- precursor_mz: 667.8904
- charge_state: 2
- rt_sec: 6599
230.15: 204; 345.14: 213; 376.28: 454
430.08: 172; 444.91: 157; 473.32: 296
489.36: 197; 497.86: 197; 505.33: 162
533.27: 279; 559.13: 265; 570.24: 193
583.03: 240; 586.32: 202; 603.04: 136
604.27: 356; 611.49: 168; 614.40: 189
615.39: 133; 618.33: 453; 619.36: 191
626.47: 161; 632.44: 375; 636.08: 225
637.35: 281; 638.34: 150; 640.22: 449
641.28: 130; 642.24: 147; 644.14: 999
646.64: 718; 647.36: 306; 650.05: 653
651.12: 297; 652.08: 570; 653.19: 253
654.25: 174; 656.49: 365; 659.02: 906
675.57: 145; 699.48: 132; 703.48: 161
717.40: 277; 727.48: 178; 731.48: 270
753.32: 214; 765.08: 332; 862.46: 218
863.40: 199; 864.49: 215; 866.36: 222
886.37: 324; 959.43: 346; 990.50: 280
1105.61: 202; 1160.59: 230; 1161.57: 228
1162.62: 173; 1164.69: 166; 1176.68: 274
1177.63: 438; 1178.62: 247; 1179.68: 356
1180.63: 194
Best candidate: (+229.16)-DQMILEK(+229.16) - 99%
Mods: a TMT 6/10/11-plex tag on the N-terminus and a TMT 6/10/11-plex tag on K7 | Elemental formula: C53[13C]8H105N11[15N]2O17S | Error: -1.4 ppm | Matched intensity: 26% | Measured neutral mass: 1333.766 Da | Order not shown by the fragments: none
Assignments: 345.14 b1, 376.28 y1, 473.32 b2, 505.33 y2, 586.32 b3-H2O, 604.27 b3, 618.33 y3, 619.36 y3 M+1, 659.02 precursor-H2O++, 717.40 b4, 731.48 y4, 862.46 y5, 959.43 b6, 990.50 y6

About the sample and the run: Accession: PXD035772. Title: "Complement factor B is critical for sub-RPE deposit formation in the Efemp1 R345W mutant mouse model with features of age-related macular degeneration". organism=Mus musculus. The peptides come from proteins digested with trypsin. Instrument used: Orbitrap Fusion Lumos. Fragmentation used: CID. Low-resolution MS/MS; allow 0.5 m/z on fragment masses.